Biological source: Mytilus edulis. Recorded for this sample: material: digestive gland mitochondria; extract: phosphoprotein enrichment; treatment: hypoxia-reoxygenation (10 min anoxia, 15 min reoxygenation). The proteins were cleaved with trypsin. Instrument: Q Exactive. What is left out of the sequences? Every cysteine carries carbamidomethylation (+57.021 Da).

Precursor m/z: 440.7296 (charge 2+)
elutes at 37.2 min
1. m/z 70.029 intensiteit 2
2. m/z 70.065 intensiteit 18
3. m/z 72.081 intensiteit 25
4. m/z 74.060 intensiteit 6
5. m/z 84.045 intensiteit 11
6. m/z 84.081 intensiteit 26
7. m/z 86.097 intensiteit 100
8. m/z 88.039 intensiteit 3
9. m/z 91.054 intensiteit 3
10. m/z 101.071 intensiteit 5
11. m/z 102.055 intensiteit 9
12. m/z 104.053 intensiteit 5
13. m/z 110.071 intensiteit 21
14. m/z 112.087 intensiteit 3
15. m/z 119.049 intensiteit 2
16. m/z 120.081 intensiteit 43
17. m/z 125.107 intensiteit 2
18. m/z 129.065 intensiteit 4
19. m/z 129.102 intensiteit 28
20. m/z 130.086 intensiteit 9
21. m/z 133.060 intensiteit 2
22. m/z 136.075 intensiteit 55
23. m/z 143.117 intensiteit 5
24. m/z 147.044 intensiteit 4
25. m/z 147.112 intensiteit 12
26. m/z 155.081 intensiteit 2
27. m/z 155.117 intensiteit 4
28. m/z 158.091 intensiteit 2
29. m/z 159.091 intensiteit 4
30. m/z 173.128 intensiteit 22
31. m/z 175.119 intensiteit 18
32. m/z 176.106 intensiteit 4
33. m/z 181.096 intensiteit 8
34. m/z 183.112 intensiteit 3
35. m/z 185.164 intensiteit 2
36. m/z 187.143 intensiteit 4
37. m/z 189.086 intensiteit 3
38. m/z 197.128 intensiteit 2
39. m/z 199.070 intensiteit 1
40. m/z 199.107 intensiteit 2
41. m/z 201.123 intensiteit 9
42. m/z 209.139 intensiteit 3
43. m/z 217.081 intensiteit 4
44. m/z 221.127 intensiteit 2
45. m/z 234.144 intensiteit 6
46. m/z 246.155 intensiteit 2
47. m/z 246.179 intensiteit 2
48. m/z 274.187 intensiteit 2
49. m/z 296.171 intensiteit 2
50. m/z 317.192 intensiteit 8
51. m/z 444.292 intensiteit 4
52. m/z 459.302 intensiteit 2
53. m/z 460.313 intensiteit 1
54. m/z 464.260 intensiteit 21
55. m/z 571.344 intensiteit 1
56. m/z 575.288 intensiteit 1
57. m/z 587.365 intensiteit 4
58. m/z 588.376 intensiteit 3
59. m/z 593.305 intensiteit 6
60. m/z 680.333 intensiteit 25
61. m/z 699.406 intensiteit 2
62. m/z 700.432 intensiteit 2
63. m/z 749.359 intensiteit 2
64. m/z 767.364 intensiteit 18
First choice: LSSEFAAR (prob. 0.99)
PTMs: none; Monoisotopic mass: 879.4450 Da; Explained intensity: 51%; Cleavages seen: 7 of 7; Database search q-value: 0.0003; Neutral mass: 879.445 Da
Peak labels: immonium E-H2O = 84.045; immonium L/I = 86.097; immonium E = 102.055; immonium R-NH3 = 112.087; immonium F = 120.081; y1-NH3 = 158.091; a2 = 173.128; y1 = 175.119; b2-H2O = 183.112; int(SE-CO) = 189.086; int(SE-H2O) = 199.070; b2 = 201.123; int(SE) = 217.081; y2 = 246.155; y3 = 317.192; y4 = 464.260; y5-H2O = 575.288; y5 = 593.305; y6 = 680.333; y7-H2O = 749.359; y7 = 767.364